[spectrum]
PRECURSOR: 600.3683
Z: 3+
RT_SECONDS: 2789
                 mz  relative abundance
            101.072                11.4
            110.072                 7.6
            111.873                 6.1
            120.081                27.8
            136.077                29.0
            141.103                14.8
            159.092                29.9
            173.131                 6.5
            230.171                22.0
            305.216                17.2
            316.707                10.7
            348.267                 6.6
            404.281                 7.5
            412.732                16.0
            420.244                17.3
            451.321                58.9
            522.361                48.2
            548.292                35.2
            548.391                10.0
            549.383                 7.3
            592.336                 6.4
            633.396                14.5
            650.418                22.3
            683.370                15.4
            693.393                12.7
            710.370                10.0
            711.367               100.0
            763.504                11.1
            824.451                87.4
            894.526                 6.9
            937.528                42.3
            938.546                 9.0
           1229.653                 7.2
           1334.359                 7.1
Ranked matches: {"(tmtpro)-DQYLLVIQAK(tmtpro)": "90%"}
Mods: a TMTpro tag on the N-terminus and a TMTpro tag on K10; Explained intensity: 64%; Backbone bonds with an ion: 8 of 9; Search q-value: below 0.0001; Neutral mass: 1798.083 Da; Residues whose order the peaks leave open: Q2-Y3
Assigned peaks: 711.37 is b3; 824.45 is b4; 451.32 is y1; 522.36 is y2; 937.53 is b5; 136.08 is Imm-Y; 650.42 is y3; 420.24 is b1; 305.22 is intact tag; 683.37 is a3; 633.40 is y3-NH3; 101.07 is Imm-Q; 763.50 is y4

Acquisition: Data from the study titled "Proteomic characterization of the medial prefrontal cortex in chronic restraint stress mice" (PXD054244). Sample from Mus musculus. Conditions of this sample: material: medial prefrontal cortex. Protease for the digest: trypsin. Instrument used: Orbitrap Fusion Lumos.